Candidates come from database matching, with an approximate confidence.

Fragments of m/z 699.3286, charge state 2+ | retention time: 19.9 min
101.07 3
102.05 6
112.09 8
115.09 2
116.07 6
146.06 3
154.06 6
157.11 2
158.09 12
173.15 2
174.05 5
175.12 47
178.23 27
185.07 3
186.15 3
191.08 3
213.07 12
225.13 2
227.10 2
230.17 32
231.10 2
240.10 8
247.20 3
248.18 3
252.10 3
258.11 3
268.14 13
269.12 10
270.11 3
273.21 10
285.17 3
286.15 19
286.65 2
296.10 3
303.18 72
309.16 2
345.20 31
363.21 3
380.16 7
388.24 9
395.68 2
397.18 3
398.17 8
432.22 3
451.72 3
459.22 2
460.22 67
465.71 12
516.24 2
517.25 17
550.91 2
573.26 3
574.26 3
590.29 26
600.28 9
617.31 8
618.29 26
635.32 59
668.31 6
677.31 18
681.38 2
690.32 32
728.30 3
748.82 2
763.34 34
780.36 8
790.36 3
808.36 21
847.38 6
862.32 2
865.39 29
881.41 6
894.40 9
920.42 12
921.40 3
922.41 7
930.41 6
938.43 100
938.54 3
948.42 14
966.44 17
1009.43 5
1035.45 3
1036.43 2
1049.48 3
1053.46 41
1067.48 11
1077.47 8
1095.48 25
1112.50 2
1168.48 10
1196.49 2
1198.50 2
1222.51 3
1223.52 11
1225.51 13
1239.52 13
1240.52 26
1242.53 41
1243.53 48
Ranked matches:
#1 (+229.16)-DDGTW(+3.99)GTEQR, probability 90%
Chemical formula: C54[13C]4H89N16[15N]O23
Theoretical neutral mass: 1396.6422 Da
Share of listed intensity explained: 62%
Protein: Galectin-1 (Lgals1, P11762)
Taxon: Rattus norvegicus
Identified fragments:
y8+	938.43
y2+	303.18
b2+	460.22
y1+	175.12
y9+	1053.46
y6-NH3+	763.34
cleaved tag	230.17
parent-H2O++	690.32
b1+	345.20
b6+	865.39
b4+	618.29
y5+	590.29
b8+	1095.48
b5+	808.36
y2-NH3+	286.15
b3+	517.25
b7+	966.44
b7-H2O+	948.42
y8-H2O+	920.42
y1-NH3+	158.09
a8+	1067.48
b4-H2O+	600.28
y6+	780.36
b8-H2O+	1077.47
EQ-H2O internal	240.10
immonium R-NH3	112.09
b6-H2O+	847.38
y7+	881.41
immonium E	102.05
y9-H2O+	1035.45
b5-H2O+	790.36
EQ internal	258.11
y2-H2O+	285.17
y3+	432.22
y8-NH3+	921.40
immonium Q	101.07
y5-NH3+	573.26
y1-H2O+	157.11
y4-NH3+	516.24
y9-NH3+	1036.43
TE internal	231.10

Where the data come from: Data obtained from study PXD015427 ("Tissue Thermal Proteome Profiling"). The sample analysed here came from Rattus norvegicus. Proteolytic enzyme: trypsin. Setup: Q Exactive, HCD.